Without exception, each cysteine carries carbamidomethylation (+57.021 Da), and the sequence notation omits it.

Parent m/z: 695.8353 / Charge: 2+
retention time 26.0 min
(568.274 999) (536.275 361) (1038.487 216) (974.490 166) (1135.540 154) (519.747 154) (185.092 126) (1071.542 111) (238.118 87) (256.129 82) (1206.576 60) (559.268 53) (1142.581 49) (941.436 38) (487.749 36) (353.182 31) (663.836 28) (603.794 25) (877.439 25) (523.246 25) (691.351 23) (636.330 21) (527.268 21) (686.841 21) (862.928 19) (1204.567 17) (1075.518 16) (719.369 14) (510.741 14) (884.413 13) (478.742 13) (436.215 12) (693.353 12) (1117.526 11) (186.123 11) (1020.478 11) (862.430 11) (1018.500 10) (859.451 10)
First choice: SPAPPGTM(ox)LSSSSR (prob. 99%)
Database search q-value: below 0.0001 | Source protein: Mucoidy inhibitor-like protein (CTHT_0030960, G0S473) | Precursor neutral mass: 1389.656 Da | Residues the ladder does not order: S1-P2, T7-M8, S11-R14
Fragment matches: y11^2 at 568.274; y11-CH4SO^2 at 536.275; y10 at 1038.487; y10-CH4SO at 974.490; y11 at 1135.540; y10^2 at 519.747; b2 at 185.092; y11-CH4SO at 1071.542; b3-H2O at 238.118; b3 at 256.129; y12 at 1206.576; y11-H2O^2 at 559.268; y12-CH4SO at 1142.581; y9 at 941.436; y10-CH4SO^2 at 487.749; b4 at 353.182; p-CH4SO^2 at 663.836; y12^2 at 603.794; y9-CH4SO at 877.439; y5 at 523.246; y6 at 636.330; y7-CH4SO at 719.369; y10-H2O^2 at 510.741; y8 at 884.413; y4 at 436.215; y11-H2O at 1117.526; y10-H2O at 1020.478

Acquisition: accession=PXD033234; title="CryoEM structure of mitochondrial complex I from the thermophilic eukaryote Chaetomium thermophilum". Sample from Thermochaetoides thermophila. Conditions of this sample: material: purified mitochondrial complex I. Protein digestion was performed with trypsin. The fragmentation method was HCD, and the measurements were made on Orbitrap Fusion Lumos.